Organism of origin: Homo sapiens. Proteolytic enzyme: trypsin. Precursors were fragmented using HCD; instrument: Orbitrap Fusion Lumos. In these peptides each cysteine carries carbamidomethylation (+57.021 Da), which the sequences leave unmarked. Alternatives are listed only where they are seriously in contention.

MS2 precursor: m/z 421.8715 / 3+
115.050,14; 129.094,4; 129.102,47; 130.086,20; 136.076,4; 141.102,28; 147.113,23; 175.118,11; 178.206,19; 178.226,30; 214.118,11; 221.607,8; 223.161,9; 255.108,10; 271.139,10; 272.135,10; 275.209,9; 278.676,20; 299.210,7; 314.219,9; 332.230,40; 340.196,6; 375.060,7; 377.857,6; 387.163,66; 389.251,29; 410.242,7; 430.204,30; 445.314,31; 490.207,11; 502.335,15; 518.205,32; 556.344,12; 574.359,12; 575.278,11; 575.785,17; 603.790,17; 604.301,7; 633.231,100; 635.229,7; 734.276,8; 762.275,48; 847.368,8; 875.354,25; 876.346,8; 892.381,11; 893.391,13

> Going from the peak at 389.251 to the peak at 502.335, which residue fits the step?
The match is leucine or isoleucine (L/I): gap 113.084, residue mass 113.084.

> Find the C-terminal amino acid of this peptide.
K (lysine).

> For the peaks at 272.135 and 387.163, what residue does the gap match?
Between the peaks lies a gap of 115.028, matching aspartate (D), for which the residue mass is 115.027.

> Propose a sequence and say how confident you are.
DRDMDELK(gg)K [secure]

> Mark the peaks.
129.102 = y1-H2O+, 130.086 = y1-NH3+, 147.113 = y1+, 255.108 = b2-NH3+, 272.135 = b2+, 387.163 = b3+, 389.251 = y2+, 490.207 = a4+, 502.335 = y3+, 518.205 = b4+, 633.231 = b5+, 734.276 = a6+, 762.275 = b6+, 875.354 = b7+

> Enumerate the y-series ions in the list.
y1, y2 and y3.